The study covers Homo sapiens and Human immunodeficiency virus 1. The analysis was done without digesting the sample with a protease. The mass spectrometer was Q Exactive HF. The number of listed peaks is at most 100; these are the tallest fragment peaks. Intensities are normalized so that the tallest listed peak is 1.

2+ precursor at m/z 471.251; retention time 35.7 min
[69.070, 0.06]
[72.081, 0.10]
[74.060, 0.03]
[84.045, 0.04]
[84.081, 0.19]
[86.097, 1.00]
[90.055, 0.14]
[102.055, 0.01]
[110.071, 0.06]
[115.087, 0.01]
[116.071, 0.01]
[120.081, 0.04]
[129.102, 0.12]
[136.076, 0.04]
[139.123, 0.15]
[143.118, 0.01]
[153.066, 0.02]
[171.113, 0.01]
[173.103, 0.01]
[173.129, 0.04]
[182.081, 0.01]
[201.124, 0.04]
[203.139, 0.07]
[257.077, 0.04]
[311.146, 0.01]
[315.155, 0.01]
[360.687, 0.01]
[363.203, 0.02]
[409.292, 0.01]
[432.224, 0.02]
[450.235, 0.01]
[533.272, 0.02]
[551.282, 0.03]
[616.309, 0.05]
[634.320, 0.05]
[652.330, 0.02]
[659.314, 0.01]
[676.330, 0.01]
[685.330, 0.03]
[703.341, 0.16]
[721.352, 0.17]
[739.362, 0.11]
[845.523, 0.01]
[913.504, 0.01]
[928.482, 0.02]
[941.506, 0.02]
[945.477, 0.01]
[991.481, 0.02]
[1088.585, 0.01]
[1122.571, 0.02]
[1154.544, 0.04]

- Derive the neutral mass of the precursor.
  940.487 Da, calculated as (m/z − 1.00728) × 2.

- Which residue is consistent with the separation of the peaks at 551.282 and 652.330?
  Delta = 101.048; match: threonine (T) (residue mass 101.048).

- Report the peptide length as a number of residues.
  9 residues long.

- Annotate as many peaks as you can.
  90.055 → y1+ +A
203.139 → y2+ +I
363.203 → b3+ +KAY
450.235 → b4+ +S
551.282 → b5+ +T
652.330 → b6+ +T
739.362 → b7+ +S
432.224 → b4-H2O+
533.272 → b5-H2O+
634.320 → b6-H2O+
721.352 → b7-H2O+
173.129 → internal SI-CO
201.124 → internal SI
74.060 → T immonium
84.081 → K-NH3 immonium
86.097 → L/I immonium
136.076 → Y immonium

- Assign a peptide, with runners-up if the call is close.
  {"KAYSTTSIA": "firm, 99%"}

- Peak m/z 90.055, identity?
  For m/z 90.055, the assignment is y1+: the last residue (A), charge 1+.

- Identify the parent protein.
  NADH dehydrogenase [ubiquinone] 1 alpha subcomplex subunit 11 (NDUFA11, Q86Y39, Homo sapiens), residues 21 to 29.

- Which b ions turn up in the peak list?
  b3, b4, b5, b6 and b7.

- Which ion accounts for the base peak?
  What appears at m/z 86.097 is L/I immonium, namely the immonium ion of leucine or isoleucine.